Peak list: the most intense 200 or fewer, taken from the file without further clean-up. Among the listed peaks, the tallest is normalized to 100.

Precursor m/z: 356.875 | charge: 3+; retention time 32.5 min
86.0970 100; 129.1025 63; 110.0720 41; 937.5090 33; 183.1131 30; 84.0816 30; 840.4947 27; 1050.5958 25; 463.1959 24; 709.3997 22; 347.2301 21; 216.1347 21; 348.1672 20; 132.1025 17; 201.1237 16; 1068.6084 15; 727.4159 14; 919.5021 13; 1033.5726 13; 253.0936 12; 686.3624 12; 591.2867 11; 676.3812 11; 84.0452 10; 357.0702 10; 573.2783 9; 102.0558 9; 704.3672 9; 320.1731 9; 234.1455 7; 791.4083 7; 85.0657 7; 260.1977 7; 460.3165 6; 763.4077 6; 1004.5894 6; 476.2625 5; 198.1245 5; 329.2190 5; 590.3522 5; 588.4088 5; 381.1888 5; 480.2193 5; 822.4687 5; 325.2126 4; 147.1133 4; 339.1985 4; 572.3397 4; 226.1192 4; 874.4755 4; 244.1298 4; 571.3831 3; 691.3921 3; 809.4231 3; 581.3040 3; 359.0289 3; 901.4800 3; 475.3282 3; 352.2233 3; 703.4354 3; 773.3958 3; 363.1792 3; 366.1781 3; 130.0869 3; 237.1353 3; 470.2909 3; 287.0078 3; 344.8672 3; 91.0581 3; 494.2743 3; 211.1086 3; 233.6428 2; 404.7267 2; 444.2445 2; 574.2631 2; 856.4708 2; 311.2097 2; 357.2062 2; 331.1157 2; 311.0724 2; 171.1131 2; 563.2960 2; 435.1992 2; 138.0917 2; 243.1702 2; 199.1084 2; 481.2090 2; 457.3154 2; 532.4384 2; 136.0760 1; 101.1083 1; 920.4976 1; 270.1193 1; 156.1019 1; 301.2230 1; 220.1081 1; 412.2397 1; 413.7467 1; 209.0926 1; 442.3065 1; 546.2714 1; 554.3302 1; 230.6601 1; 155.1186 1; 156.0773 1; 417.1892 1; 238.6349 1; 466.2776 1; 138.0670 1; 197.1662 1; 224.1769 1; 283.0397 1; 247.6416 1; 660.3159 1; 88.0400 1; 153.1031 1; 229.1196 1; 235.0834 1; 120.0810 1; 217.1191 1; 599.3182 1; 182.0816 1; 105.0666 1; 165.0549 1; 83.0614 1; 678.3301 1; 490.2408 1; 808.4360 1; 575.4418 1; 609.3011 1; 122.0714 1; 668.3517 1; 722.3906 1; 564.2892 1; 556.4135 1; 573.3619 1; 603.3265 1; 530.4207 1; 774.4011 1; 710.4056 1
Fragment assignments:
132.1025 → y1 +L
260.1977 → y2 +K
347.2301 → y3 +S
460.3165 → y4 +L
230.6601 → y4++
588.4088 → y5 +K
703.4354 → y6 +D
352.2233 → y6++
840.4947 → y7 +H
470.2909 → y8++ +V
229.1196 → b2 +EV
366.1781 → b3 +H
481.2090 → b4 +D
609.3011 → b5 +K
722.3906 → b6 +L
809.4231 → b7 +S
937.5090 → b8 +K
243.1702 → y2-NH3
329.2190 → y3-H2O
442.3065 → y4-H2O
571.3831 → y5-NH3
412.2397 → y7-NH3++
211.1086 → b2-H2O
348.1672 → b3-H2O
463.1959 → b4-H2O
591.2867 → b5-H2O
704.3672 → b6-H2O
791.4083 → b7-H2O
919.5021 → b8-H2O
102.0558 → a1
201.1237 → a2
581.3040 → a5
1068.6084 → prec
198.1245 → int. SK-H2O
216.1347 → int. SK
237.1353 → int. VH
244.1298 → int. DK
253.0936 → int. HD
381.1888 → int. HDK
444.2445 → int. DKLS
457.3154 → int. KLSK
494.2743 → int. HDKL
84.0452 → imm. E-H2O
84.0816 → imm. K-NH3
86.0970 → imm. L/I
88.0400 → imm. D
101.1083 → imm. K
110.0720 → imm. H
920.4976 → b8-H2O isotope
Best hit: EVHDKLSKL (very high)
Modified residues: none
Formula: C47H81N13O15
Matched intensity: 58%
Bonds covered: 8 of 8
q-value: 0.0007
Source protein: Dystonin (DST, Q03001)
Location: 5628-5636
Organism: Homo sapiens
Measured neutral mass: 1067.603 Da
Order not fixed by the main ion series: none

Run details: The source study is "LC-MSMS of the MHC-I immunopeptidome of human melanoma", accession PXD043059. This one is from Homo sapiens. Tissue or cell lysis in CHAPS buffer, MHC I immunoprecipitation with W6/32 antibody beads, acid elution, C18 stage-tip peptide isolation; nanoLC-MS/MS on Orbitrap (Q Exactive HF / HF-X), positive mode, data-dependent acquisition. Experimental condition: extract: MHC class I immunoprecipitated peptides. No enzymatic digestion preceded the measurement of these peptides.